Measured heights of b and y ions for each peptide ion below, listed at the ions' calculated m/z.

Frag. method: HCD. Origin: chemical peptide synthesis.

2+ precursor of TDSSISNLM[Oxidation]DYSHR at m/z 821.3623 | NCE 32
175.1190	24	y1
217.0819	56	b2
304.1139	15	b3
312.1779	17	y2
391.1460	23	b4
399.2099	31	y3
504.2300	5	b5
526.2349	4	y8++
562.2732	56	y4
569.7509	12	y9++
626.2930	5	y10++
669.8090	4	y11++
677.3002	26	y5
713.3250	6	y12++
824.3356	35	y6
937.4196	25	y7
1051.4625	32	y8
1138.4946	100	y9
1251.5786	12	y10
1425.6427	10	y12

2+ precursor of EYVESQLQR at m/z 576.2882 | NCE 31
175.1190	14	y1
293.1132	34	b2
303.1775	16	y2
392.1816	5	b3
416.2616	17	y3
430.2352	2	y7++
544.3202	16	y4
631.3522	82	y5
760.3948	100	y6
859.4632	61	y7
1022.5266	2	y8

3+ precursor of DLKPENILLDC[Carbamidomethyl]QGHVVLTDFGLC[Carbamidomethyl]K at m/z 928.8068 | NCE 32
147.1128	15	y1
229.1183	9	b2
307.1435	84	y2
357.2133	7	b3
420.2275	11	y3
477.2490	34	y4
583.3086	7	b5
624.3174	80	y5
644.8395	8	y11++
673.3503	3	y12++
737.3796	2	y13++
739.3444	25	y6
817.4037	32	b14++
840.3920	34	y7
866.9380	13	b15++
874.9084	13	y15++
916.4722	8	b16++
931.4504	18	y16++
953.4761	52	y8
973.0142	3	b17++
987.9924	30	y17++
1036.6038	6	b9
1044.5344	8	y18++
1052.5444	67	y9
1081.0515	8	b19++
1101.5559	13	y19++
1151.6306	39	b10
1166.0773	6	y20++
1183.0964	6	b21++
1214.6036	100	y21++
1288.6719	11	y11
1311.6613	2	b11
1345.6932	20	y12
1473.7518	6	y13
1496.7413	2	b13
1633.7825	10	y14
1748.8094	14	y15
1861.8936	10	y16
1974.9775	5	y17

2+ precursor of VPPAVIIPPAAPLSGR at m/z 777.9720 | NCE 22
197.1284	11	b2
365.2183	9	b4
433.2481	1	y9++
464.2867	19	b5
529.3093	2	y5
577.3708	23	b6
679.9114	6	y14++
690.4549	80	b7
728.4377	42	y15++
768.4363	3	y8
787.5076	2	b8
865.4890	100	y9
978.5731	18	y10
1091.6571	16	y11
1190.7256	3	y12
1358.8154	14	y14

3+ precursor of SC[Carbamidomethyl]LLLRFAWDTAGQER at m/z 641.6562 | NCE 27
175.1190	8	y1
248.0699	51	b2
361.1540	25	b3
372.2153	7	b6++
432.2201	3	y3
474.2381	7	b4
481.2680	3	b8++
481.7200	5	y8++
489.2416	39	y4
560.2787	30	y5
587.3221	3	b5
661.3264	36	y6
668.8233	14	y11++
682.3450	6	b11++
725.3653	48	y12++
743.4233	8	b6
746.3743	4	b13++
776.3533	33	y7
781.9073	72	y13++
838.4493	100	y14++
890.4917	6	b7
961.5288	27	b8
962.4326	18	y8
1147.6082	5	b9
1262.6350	4	b10

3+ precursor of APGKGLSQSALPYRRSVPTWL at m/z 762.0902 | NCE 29
132.1019	5	y1
169.0972	14	b2
226.1186	7	b3
318.1812	5	y2
354.2136	7	b4
516.2817	7	y4
524.3191	5	b6
694.3959	5	y11++
773.4304	5	y13++
837.4597	9	y14++
880.9758	32	y15++
937.5178	18	y16++
966.0285	100	y17++
1030.0760	11	y18++
1058.5867	59	y19++
1107.1132	7	y20++
1107.6157	9	b12

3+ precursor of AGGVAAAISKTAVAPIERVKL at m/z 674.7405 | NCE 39
129.0659	5	b2
132.1019	12	y1
186.0873	17	b3
260.1969	12	y2
285.1557	43	b4
356.1928	26	b5
427.2299	17	b6
427.7766	20	y7++
498.2671	8	b7
515.3664	21	y4
611.3511	7	b8
644.4090	20	y5
706.4352	4	y13++
757.4930	17	y6
854.5458	100	y7
925.5829	63	y8
1024.6514	34	y9
1095.6885	36	y10
1196.7361	50	y11
1324.8311	11	y12
1411.8632	16	y13

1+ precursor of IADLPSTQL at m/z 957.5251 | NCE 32
185.1284	4	b2
260.1605	12	y2
300.1554	61	b3
361.2082	13	y3
413.2395	6	b4
448.2402	3	y4
510.2922	4	b5
545.2930	100	y5
597.3243	1	b6
658.3770	8	y6
698.3719	2	b7
826.4305	3	b8

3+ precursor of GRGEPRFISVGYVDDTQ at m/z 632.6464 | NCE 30
147.0764	75	y1
214.1299	2	b2
248.1241	25	y2
249.1270	2	b5++
363.1510	1	y3
400.1939	14	b4
400.7117	1	b7++
457.2538	3	b8++
478.1780	2	y4
500.7698	4	b9++
550.3040	7	b10++
577.2464	1	y5
578.8147	22	b11++
660.3464	60	b12++
709.8806	36	b13++
767.3940	41	b14++
824.9075	100	b15++
875.4314	29	b16++

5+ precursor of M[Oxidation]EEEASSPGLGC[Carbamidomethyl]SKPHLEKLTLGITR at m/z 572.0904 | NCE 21
277.0853	9	b2
406.1279	5	b3
446.2722	6	y4
451.2951	1	y8++
535.1705	9	b4
584.9978	10	y15+++
604.0049	77	y16+++
606.2076	19	b5
641.6996	14	y17+++
660.4039	2	y6
660.7068	46	y18+++
689.4142	1	y12++
693.0577	100	y19+++
693.2396	9	b6
722.0684	7	y20+++
751.0791	4	y21+++
774.7581	1	y22+++
780.2716	11	b7
934.3458	7	b9